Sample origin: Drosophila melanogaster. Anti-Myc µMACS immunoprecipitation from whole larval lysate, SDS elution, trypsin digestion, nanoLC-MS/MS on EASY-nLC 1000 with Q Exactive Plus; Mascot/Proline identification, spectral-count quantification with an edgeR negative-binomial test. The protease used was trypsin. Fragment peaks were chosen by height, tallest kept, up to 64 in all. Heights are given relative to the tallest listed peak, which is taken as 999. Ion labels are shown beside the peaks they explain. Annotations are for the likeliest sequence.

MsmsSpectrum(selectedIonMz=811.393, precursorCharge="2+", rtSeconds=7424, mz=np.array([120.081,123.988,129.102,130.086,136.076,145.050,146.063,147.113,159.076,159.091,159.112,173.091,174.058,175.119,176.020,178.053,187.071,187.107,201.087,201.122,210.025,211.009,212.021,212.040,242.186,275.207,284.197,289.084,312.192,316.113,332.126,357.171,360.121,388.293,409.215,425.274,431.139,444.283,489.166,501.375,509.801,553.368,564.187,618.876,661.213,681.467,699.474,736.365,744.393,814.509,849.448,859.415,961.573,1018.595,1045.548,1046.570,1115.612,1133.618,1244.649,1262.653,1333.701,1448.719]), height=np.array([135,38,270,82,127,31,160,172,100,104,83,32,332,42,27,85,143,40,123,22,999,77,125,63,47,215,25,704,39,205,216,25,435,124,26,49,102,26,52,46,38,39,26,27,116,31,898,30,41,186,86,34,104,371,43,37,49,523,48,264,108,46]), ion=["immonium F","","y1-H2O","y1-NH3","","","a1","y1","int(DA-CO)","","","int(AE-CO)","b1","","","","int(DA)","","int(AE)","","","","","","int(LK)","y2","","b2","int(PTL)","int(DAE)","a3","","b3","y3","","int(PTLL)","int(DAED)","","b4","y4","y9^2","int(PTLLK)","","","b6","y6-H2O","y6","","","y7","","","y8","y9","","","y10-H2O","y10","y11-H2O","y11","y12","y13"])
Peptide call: (ac)-MDAEDGFDPTLLKK, almost certain
Modifications: acetylation on the N-terminus
Matched intensity: 74%
Backbone bonds with an ion: 12 of 13
Protein's organism: Drosophila melanogaster
Neutral mass: 1620.771 Da
Order not shown by the fragments: P9-T10